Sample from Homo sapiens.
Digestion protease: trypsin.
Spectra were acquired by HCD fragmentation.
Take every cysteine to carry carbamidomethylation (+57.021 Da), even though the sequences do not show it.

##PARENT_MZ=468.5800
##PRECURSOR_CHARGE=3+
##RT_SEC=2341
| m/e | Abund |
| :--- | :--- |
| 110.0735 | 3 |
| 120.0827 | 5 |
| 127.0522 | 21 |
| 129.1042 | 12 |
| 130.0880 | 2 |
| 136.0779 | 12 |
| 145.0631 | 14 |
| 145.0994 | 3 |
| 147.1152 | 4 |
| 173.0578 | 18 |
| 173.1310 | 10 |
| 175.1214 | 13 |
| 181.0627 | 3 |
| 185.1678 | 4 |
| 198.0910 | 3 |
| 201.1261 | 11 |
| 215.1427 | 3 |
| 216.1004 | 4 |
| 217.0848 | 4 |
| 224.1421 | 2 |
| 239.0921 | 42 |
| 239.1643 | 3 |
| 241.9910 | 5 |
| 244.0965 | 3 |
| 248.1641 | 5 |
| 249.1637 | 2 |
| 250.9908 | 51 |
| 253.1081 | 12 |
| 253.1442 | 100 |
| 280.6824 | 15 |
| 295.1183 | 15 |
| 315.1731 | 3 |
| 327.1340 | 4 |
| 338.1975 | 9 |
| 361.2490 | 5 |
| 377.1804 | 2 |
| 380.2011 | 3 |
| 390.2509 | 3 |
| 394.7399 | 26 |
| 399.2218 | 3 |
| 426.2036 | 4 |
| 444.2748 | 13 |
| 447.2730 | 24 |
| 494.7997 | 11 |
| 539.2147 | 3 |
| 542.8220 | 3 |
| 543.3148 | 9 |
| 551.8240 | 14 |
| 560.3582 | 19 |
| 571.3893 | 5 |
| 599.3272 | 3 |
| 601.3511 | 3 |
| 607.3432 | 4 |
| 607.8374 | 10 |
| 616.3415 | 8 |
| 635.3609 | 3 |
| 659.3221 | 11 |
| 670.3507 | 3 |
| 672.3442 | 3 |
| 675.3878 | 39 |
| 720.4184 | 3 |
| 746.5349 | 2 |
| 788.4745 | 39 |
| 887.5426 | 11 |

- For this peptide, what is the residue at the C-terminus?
  Residue: arginine (R).

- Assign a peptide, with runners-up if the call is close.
    GDENTVIDLGSKR, probability 99%

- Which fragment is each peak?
    175.1214 y1
  390.2509 y3
  447.2730 y4
  224.1421 y4(2+)
  560.3582 y5
  280.6824 y5(2+)
  675.3878 y6
  338.1975 y6(2+)
  788.4745 y7
  394.7399 y7(2+)
  887.5426 y8
  444.2748 y8(2+)
  494.7997 y9(2+)
  551.8240 y10(2+)
  616.3415 y11(2+)
  173.0578 b2
  607.3432 y11-H2O(2+)
  145.0631 a2
  173.1310 int TV-CO
  198.0910 int NT-H2O
  201.1261 int TV
  216.1004 int NT
  244.0965 int EN
  315.1731 int NTV

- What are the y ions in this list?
  y1, y3, y4, y5, y6, y7, y8, y9, y10 and y11.

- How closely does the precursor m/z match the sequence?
  Theoretical m/z 468.5757; mass error +9.2 ppm.

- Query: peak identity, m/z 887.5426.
  Peak m/z 887.5426 -> y8: the last 8 residues (VIDLGSKR), charge 1+.